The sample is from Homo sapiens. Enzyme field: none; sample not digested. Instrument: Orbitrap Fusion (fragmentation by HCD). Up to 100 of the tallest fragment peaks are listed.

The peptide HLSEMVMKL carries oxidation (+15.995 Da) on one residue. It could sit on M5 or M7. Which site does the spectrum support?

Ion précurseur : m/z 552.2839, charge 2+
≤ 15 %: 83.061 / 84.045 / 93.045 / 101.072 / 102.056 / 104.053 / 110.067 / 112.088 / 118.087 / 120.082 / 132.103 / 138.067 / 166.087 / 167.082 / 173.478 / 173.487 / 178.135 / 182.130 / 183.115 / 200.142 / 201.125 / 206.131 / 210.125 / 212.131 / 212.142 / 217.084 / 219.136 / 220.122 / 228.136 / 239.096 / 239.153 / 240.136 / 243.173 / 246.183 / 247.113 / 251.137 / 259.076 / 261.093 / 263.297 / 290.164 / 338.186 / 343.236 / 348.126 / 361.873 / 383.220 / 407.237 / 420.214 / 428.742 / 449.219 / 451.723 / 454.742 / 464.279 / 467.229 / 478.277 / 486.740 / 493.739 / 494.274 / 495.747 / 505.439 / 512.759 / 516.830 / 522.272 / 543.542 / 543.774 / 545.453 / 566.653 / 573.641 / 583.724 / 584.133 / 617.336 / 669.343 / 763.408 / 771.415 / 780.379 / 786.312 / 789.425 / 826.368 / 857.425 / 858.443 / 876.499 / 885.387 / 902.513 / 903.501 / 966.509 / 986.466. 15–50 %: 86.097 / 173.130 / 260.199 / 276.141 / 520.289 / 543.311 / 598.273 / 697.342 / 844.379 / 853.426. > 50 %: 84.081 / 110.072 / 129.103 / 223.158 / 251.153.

Checked against y3 at 407.237, b5 at 598.273 and b6 at 697.342: M7 fits, no fit for M5. The answer is M7, corresponding to HLSEMVM[+15.9949]KL.

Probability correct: 0.99
Ion assignments: {"84.045": "imm. E-H2O", "84.081": "imm. K-NH3", "86.097": "imm. L/I", "102.056": "imm. E", "104.053": "imm. M", "110.072": "imm. H", "132.103": "y1", "223.158": "a2", "243.173": "y2-NH3", "251.153": "b2", "260.199": "y2", "338.186": "b3", "343.236": "y3-CH4SO", "348.126": "internal SEM", "407.237": "y3", "449.219": "b4-H2O", "467.229": "b4", "486.740": "b8++", "520.289": "prec-CH4SO++", "543.774": "prec-NH3++", "598.273": "b5", "669.343": "a6", "697.342": "b6", "780.379": "b7-CH4SO", "789.425": "y7-CH4SO", "826.368": "b7-H2O", "844.379": "b7", "853.426": "y7", "902.513": "y8-CH4SO", "966.509": "y8"}